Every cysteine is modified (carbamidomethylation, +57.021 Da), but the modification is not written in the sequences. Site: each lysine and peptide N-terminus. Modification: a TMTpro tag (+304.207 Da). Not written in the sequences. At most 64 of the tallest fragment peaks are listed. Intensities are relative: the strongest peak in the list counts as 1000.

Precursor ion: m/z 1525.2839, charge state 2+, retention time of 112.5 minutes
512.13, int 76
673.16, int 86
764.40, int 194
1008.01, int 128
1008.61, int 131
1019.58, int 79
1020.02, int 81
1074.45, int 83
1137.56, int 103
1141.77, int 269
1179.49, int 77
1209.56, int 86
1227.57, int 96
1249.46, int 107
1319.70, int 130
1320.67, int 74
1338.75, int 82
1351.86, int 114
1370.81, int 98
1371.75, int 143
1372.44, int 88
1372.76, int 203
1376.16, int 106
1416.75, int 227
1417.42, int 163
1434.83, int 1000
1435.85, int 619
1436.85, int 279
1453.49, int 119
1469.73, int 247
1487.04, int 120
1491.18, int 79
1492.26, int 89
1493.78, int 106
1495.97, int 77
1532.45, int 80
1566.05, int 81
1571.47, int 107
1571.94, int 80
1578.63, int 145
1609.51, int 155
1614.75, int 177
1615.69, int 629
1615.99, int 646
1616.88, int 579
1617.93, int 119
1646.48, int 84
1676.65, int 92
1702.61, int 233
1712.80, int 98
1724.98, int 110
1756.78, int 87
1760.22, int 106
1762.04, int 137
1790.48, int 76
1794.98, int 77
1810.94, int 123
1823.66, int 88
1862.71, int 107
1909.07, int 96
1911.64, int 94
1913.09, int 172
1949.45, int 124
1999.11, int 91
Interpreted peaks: y7 = 1141.77 | y10 +PPV = 1434.83 | y14 = 1913.09 | b4 = 764.40 | b7 +PYL = 1137.56 | b11 = 1615.99 | b14 +PPV = 1909.07 | y10-H2O = 1416.75 | b9-H2O or y9-H2O = 1319.70 | b12 or y12 = 1712.80 | y10 isotope = 1435.85 | b11 isotope = 1616.88
Top candidate: SQEDPYLSIYDPPVPDFAIM[+15.9949]K
How sure: 0.90
Also possible: none
Modified residues: oxidation on M20; Molecular formula: C128[13C]14H215N25[15N]4O42S; Monoisotopic mass: 3048.5651 Da; Precursor mass error: -3.9 ppm; Intensity explained: 39%; Bond coverage: 4 of 20; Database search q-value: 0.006; Source protein: Mannose-6-phosphate isomerase (MPI, G7MYC5); Residues: 329-349; Precursor neutral mass: 3048.553 Da; Order not shown by the fragments: S1-D4, P5-L7, S8-D11, P12-V14, P15-K21

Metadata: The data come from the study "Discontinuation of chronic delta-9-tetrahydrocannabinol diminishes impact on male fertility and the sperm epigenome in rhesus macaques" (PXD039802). The sample was prepared from Macaca mulatta. Seminal fluid proteins digested on S-Trap micro with trypsin, labelled with TMTpro 18-plex in two plexes with pooled references; 2D reversed-phase fractionation (20 fractions), 140-min LC, Orbitrap Fusion SPS-MS3. Sample conditions: run type: fraction series; material: seminal fluid; mixed conditions: pre-THC, moderate THC, heavy THC and post-discontinuation samples plus pooled reference. Proteolysis was carried out with trypsin. Acquisition was done on Orbitrap Fusion. Fragment m/z values are accurate only to about 0.5.